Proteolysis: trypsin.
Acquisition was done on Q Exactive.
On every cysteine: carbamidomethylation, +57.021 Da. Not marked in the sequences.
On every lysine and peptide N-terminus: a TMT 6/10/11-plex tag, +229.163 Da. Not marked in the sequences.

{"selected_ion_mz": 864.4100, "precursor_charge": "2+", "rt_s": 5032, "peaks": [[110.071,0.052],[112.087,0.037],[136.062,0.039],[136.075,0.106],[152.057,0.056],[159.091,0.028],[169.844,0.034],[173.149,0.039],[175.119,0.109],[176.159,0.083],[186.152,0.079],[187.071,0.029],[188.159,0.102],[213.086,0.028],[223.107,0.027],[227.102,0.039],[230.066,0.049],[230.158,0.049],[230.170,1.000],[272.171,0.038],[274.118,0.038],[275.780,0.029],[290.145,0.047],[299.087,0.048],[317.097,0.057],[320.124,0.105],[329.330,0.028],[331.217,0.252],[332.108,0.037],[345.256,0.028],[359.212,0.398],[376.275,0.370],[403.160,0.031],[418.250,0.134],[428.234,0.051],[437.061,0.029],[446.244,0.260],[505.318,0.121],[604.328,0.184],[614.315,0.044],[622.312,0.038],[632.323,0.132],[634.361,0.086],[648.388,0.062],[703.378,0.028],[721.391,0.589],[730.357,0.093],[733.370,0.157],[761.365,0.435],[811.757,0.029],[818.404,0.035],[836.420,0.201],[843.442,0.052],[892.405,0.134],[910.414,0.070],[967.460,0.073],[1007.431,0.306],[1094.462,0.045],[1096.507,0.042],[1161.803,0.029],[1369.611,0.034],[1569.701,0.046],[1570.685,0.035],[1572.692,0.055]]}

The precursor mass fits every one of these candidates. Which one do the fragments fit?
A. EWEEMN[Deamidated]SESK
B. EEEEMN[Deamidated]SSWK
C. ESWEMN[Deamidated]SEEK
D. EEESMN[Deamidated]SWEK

Answer: C

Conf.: very high, 99%
Labelled peaks: 230.170 [tag ion]; 721.391 [y4+]; 761.365 [b4+]; 359.212 [b1+]; 376.275 [y1+]; 1007.431 [b6+]; 446.244 [b2+]; 331.217 [a1+]; 836.420 [y5+]; 604.328 [a3+]; 733.370 [a4+]; 418.250 [a2+]; 892.405 [b5+]; 632.323 [b3+]; 505.318 [y2+]; 634.361 [y3+]; 967.460 [y6+]; 428.234 [b2-H2O+]; 1094.462 [b7+]; 614.315 [b3-H2O+]; 1096.507 [y7+]; 274.118 [int. SW]; 332.108 [int. N[Deamidated]SE]; 818.404 [y5-H2O+]; 1369.611 [y9+]; 403.160 [int. SWE]; 703.378 [y4-H2O+]; 159.091 [imm W]